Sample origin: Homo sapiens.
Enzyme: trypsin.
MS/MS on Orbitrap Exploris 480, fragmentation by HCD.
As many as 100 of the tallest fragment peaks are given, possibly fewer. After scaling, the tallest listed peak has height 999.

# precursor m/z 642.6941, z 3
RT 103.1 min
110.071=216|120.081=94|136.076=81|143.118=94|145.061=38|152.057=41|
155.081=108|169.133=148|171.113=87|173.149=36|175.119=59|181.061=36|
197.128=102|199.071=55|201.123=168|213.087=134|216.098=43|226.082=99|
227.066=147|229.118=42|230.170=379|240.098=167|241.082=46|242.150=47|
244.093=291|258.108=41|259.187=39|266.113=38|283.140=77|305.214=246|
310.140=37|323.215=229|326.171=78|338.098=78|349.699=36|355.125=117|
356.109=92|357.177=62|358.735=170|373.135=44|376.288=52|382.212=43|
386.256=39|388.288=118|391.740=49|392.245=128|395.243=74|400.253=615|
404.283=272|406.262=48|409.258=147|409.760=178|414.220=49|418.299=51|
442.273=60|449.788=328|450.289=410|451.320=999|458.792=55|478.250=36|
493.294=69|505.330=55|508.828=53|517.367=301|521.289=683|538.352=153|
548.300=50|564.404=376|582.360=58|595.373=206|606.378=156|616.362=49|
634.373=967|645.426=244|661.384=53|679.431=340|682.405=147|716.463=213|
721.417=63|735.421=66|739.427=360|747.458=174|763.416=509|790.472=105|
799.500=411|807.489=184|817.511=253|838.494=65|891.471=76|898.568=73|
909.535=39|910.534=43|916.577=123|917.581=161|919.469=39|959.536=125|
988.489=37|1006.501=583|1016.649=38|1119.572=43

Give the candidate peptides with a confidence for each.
{"(+304.21)-SEIEQDIQDLK(+304.21)": "secure, 99%"}

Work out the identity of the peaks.
451.320  y1+ +K(+304.21)
564.404  y2+ +L
679.431  y3+ +D
807.489  y4+ +Q
392.245  b1+ +(+304.21)-S
521.289  b2+ +E
634.373  b3+ +I
763.416  b4+ +E
891.471  b5+ +Q
1006.501  b6+ +D
395.243  y4-H2O++
616.362  b3-H2O+
988.489  b6-H2O+
493.294  a2+
606.378  a3+
735.421  a4+
355.125  internal-EQD-H2O
357.177  internal-QDI
373.135  internal-EQD
305.214  whole tag
Apparently also in the isolation window: (+304.21)-VLQATVVAVGSGSK(+304.21)/3 at m/z 642.06, with b2+ 517.367, y2+ 538.352, y3+ 595.373, b3+ 645.426, y4+ 682.405, b4+ 716.463, y5+ 739.427, b5+ 817.511, y6+ 838.494, y7+ 909.535, b6+ 916.577